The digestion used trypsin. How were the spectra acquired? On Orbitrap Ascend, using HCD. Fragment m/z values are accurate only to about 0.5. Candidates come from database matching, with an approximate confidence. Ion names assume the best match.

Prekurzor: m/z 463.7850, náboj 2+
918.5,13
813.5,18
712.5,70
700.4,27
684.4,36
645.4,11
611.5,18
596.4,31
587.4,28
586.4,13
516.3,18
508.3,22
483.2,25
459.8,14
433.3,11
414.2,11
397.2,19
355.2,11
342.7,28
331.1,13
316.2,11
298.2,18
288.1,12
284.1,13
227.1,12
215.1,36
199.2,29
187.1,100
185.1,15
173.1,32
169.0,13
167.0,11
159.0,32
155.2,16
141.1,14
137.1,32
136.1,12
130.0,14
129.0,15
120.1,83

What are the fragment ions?
155.2 (y(1)+), 284.1 (y(2)+), 397.2 (y(3)+), 611.5 (y(5)+), 712.5 (y(6)+), 215.1 (b(2)+), 316.2 (b(3)+), 137.1 (y(1)-H2O+), 298.2 (b(3)-H2O+), 187.1 (a(2)+), 288.1 (a(3)+)

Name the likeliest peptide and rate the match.
  TLTTLLEK[Label:13C(6)15N(2)]	very high, 99%

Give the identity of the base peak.
Assignment for m/z 187.1: a(2)+, i.e. the first 2 residues (TL), charge 1+, minus CO.